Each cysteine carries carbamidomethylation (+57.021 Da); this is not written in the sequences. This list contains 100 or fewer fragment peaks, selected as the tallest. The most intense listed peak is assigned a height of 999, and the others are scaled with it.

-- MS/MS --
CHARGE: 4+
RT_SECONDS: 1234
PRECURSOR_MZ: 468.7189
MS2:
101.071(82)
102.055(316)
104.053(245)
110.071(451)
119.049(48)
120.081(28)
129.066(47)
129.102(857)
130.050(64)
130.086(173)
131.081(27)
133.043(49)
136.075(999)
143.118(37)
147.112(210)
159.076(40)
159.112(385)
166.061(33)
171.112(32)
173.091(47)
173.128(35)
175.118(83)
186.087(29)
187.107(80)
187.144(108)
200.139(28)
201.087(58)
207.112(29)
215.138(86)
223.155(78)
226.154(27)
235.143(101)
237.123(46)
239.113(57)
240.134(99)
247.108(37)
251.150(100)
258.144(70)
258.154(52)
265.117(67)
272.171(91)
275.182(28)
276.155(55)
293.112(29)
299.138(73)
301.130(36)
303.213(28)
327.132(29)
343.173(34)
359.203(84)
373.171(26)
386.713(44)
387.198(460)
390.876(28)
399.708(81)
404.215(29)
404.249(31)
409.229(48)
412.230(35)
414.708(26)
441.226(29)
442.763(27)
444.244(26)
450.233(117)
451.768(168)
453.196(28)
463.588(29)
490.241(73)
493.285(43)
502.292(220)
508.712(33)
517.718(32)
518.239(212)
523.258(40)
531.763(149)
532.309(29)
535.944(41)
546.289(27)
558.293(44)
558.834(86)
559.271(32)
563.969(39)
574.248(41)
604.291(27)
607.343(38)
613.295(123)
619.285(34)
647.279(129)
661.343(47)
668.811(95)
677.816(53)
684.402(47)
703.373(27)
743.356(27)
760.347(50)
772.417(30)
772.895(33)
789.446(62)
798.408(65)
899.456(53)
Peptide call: RTEMEYYTHEKQEK (confidence 0.99)
Molecular formula: C80H122N22O28S
Explained intensity: 62%
Protein's organism: Homo sapiens
Observed mass: 1870.846 Da
Order not shown by the fragments: R1-T2, H9-E10
Fragment matches:
101.071	imm. Q
102.055	imm. E
104.053	imm. M
110.071	imm. H
129.102	y1-18
130.086	y1-17
136.075	imm. Y
147.112	y1
237.123	YT-28 internal
239.113	TH internal
247.108	YT-18 internal
258.144	y2-18
258.154	b2
265.117	YT internal
276.155	y2
293.112	EY internal
299.138	YY-28 internal
327.132	YY internal
359.203	a3
387.198	b3
399.708	y6^2
404.215	y3
441.226	y7-18^2
450.233	y7^2
490.241	a4
518.239	b4
523.258	HEKQ internal
531.763	y8^2
532.309	y4
604.291	y9-18^2
613.295	y9^2
619.285	a5
647.279	b5
668.811	y10-18^2
677.816	y10^2
798.408	y6
899.456	y7

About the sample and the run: The sample comes from Homo sapiens. Conditions of this sample: method: strong cation exchange fractionation; extract: strong cation exchange peptide fraction; fraction: SCX fraction X. The proteins had been digested by trypsin. Ion dissociation was performed by HCD.